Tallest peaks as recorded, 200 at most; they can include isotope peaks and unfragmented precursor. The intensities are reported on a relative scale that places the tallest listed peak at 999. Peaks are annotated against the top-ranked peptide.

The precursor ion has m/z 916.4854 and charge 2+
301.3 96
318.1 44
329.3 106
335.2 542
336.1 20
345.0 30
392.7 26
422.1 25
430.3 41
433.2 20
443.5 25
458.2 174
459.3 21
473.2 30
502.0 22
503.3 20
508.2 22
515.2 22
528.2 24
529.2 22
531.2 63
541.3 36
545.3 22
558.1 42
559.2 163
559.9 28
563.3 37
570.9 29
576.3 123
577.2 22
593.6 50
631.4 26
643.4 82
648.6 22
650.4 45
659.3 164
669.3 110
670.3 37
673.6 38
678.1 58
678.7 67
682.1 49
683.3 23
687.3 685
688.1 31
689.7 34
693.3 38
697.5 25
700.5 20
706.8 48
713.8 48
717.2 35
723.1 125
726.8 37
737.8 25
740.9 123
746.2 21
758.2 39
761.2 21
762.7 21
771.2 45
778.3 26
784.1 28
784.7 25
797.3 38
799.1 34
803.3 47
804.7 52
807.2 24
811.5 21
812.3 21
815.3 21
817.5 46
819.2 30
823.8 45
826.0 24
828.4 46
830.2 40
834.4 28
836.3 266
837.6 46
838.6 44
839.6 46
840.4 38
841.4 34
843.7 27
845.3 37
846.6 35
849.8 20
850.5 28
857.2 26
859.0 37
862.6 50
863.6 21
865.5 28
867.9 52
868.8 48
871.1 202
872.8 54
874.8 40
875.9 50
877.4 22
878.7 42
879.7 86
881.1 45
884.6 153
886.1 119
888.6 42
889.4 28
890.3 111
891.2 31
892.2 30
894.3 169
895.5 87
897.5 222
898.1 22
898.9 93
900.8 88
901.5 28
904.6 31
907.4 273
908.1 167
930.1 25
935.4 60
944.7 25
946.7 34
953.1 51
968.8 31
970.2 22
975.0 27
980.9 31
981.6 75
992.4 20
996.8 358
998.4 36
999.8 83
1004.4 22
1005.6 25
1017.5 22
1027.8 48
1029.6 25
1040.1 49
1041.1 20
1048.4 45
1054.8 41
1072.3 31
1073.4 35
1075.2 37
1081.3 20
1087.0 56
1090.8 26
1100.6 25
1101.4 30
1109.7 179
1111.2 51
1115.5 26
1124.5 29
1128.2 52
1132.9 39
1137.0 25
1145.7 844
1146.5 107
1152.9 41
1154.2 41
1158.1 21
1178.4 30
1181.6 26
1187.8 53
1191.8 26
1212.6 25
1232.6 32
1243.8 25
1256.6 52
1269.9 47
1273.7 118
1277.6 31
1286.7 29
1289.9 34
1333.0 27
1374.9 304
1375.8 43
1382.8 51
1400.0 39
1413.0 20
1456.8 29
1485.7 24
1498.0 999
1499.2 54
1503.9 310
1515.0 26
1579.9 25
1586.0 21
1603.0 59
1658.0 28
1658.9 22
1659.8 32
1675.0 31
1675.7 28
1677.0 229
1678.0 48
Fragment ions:
335.2	y2 +C[Carbamidomethyl]R
563.3	y4 +LD
723.1	y5 +C[Carbamidomethyl]
836.3	y6 +L
935.4	y7 +V
1145.7	y9 +PL
1273.7	y10 +Q
1374.9	y11 +T
1503.9	y12 +E
329.3	b1 +[TMT6plex]-V
458.2	b2 +E
559.2	b3 +T
687.3	b4 +Q
897.5	b6 +PL
996.8	b7 +V
1109.7	b8 +L
1382.8	b10 +C[Carbamidomethyl]L
1498.0	b11 +D
1658.0	b12 +C[Carbamidomethyl]
669.3	b4-H2O
301.3	a1
430.3	a2
659.3	a4
907.4	prec-H2O²⁺
459.3	b2 iso1
688.1	b4 iso1
1146.5	y9 iso1
1375.8	y11 iso1
1658.9	b12 iso1
Ranking: {"[TMT6plex]-VETQPLVLC[Carbamidomethyl]LDC[Carbamidomethyl]R": 0.99}
Mods: a TMT 6/10/11-plex tag on the N-terminus, carbamidomethylation on C9 and carbamidomethylation on C12
Elemental formula: C75[13C]4H135N20[15N]O24S2
Error: +1.5 ppm
Species: Paratrimastix pyriformis
Order not shown by the fragments: P5-L6

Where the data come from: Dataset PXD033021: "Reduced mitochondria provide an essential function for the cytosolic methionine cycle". Species of origin: Paratrimastix pyriformis. Conditions of this sample: material: cells; tmt channels: differential centrifugation subcellular fractions (LOPIT). Digestion: trypsin. Fragmentation was carried out by CID, with Orbitrap Fusion as the instrument. Fragments were measured at unit resolution, so match them within 0.5 m/z.